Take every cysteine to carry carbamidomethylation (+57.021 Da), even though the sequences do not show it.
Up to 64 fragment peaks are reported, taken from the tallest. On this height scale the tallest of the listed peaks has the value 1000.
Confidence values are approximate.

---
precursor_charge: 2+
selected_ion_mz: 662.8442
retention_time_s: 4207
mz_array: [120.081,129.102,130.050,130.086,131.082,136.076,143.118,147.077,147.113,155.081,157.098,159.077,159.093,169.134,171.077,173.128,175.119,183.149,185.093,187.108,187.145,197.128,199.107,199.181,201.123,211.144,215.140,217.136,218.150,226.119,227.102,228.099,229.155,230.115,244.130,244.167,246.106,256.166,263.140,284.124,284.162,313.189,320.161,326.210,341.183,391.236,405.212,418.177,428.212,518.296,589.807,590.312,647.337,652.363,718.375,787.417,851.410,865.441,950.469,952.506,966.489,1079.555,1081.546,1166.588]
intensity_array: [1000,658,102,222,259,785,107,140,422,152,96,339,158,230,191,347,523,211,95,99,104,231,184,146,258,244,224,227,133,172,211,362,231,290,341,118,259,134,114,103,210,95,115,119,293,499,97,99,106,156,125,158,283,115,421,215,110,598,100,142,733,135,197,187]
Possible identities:
- SASLTFAEITER - almost certain
Mods: none
Chemical formula: C57H93N15O21
Precursor mass error: +5.1 ppm
Share of listed intensity explained: 35%
Bond coverage: 9 of 11
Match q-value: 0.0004
Neutral mass: 1323.674 Da
Residues the ladder does not order: S1-A2, T10-E11
Peak annotations: 120.081: Imm-F; 131.082: a2; 159.077: b2; 175.119: y1; 228.099: b3-H2O; 246.106: b3; 320.161: int(TFA); 341.183: b4-H2O; 405.212: y3; 518.296: y4; 647.337: y5; 718.375: y6; 865.441: y7; 966.489: y8

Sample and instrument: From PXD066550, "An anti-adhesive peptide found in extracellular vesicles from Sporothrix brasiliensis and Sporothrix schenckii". Sample from Sporothrix sp. The protease used was trypsin. Recorded with HCD fragmentation (instrument: Orbitrap Exploris 480).